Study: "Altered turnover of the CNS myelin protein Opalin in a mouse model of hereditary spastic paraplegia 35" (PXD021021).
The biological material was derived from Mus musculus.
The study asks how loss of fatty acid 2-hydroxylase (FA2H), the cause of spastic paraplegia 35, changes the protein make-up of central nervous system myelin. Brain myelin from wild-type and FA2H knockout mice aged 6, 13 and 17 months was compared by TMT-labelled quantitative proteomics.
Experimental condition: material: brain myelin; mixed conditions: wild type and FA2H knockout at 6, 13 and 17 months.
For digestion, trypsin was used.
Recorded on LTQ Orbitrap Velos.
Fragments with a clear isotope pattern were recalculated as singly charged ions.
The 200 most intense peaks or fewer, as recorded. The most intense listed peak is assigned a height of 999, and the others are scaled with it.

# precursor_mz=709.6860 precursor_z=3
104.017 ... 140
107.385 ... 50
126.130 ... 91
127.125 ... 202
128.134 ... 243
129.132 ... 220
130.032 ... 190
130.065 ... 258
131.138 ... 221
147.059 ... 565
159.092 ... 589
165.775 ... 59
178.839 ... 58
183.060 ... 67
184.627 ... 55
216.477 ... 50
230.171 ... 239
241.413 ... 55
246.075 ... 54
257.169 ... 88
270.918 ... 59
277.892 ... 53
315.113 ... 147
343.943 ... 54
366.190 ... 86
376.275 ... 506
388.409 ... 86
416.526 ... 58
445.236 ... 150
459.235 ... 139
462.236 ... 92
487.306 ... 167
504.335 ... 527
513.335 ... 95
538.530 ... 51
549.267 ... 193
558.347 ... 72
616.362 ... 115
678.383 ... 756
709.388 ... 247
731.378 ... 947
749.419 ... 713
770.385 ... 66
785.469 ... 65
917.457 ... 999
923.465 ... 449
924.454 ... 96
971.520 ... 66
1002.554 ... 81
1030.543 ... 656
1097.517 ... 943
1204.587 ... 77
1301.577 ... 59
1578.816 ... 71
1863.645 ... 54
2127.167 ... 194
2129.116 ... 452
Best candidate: K[+229.1629]EEDWIC[+71.0371]C[+71.0371]AC[+71.0371]QK[+229.1629] (prob. 95%)
Mods: a TMT 6/10/11-plex tag on K1, propionamide on C7, propionamide on C8, propionamide on C10 and a TMT 6/10/11-plex tag on K12 | Formula: C85[13C]8H149N21[15N]2O27S3 | Theoretical neutral mass: 2126.0364 Da | Mass error: -0.1 ppm | Backbone bonds with an ion: 9 of 11 | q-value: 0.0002 | Species: Mus musculus | Measured neutral mass: 2126.036 Da | Order not shown by the fragments: K1-E2, E3-D4
Ions assigned:
- y1 +K[+229.1629], 376.275
- y2 +Q, 504.335
- y3 +C[+71.0371], 678.383
- y4 +A, 749.419
- y5 +C[+71.0371], 923.465
- y5²⁺, 462.236
- y6 +C[+71.0371], 1097.517
- b2 +K[+229.1629]E, 487.306
- b4 +ED, 731.378
- b4²⁺, 366.190
- b5 +W, 917.457
- b5²⁺, 459.235
- b6 +I, 1030.543
- b7 +C[+71.0371], 1204.587
- a6, 1002.554
- W immonium, 159.092
- cleaved tag, 230.171
- reporter, 126.130
- reporter, 127.125
- reporter, 128.134
- reporter, 129.132
- reporter, 131.138